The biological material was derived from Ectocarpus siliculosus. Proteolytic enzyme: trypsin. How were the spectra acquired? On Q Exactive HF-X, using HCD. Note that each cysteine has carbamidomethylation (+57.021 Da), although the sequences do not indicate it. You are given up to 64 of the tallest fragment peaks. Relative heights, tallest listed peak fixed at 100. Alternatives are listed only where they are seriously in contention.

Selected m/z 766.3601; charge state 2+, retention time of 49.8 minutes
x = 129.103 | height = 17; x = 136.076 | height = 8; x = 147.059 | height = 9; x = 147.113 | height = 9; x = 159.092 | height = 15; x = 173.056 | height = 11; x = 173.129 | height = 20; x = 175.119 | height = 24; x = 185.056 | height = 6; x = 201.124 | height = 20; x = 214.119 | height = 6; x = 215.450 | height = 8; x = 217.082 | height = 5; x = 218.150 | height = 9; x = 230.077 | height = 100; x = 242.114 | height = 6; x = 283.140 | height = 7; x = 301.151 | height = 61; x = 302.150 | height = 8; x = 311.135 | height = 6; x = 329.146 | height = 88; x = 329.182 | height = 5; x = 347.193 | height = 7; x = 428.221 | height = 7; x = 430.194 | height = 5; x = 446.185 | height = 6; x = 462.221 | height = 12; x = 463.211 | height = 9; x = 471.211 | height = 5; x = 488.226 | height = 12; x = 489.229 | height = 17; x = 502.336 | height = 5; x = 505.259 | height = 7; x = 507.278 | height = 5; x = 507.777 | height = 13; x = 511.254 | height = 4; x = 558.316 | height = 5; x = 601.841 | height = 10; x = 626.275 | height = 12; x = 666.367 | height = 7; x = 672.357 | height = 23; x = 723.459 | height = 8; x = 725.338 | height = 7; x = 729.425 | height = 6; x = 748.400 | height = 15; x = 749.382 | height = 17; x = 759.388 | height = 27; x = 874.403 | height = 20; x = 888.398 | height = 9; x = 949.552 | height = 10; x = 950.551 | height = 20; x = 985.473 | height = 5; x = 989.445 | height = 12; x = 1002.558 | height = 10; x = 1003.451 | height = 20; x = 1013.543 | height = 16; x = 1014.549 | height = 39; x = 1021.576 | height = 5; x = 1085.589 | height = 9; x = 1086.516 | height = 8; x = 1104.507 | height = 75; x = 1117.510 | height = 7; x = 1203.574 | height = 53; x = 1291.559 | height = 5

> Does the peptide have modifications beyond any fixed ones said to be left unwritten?
No modification to report.

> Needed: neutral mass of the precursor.
The m/z less the proton mass (1.00728), all multiplied by 2, is 1530.706 Da.

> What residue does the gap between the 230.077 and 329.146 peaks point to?
The spacing comes out at 99.069. That corresponds to valine (V), residue mass 99.068.

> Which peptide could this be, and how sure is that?
1) DGGVVTEDSPIDEAK [0.99]

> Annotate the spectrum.
129.103 y1-H2O
147.113 y1
173.056 b2
201.124 y2-NH3
214.119 internal-GGV
218.150 y2
230.077 b3
301.151 a4
311.135 b4-H2O
329.146 b4
329.182 y3-H2O
347.193 y3
462.221 y4
511.254 b6-H2O
672.357 y6
759.388 y7
1003.451 y9
1104.507 y10
1203.574 y11

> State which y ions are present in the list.
y1, y2, y3, y4, y6, y7, y9, y10 and y11.

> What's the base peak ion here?
It is b3 at m/z 230.077: the first 3 residues (DGG), charge 1+.

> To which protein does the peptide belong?
Contains domains for prephenate dehydrogenase and nucleoside-diphosphate-sugar epimerases (TyrA/WcaG, D7FTF3), residues 112 to 126.

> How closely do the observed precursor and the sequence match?
The calculated m/z is 766.3597, so the error is +0.5 ppm.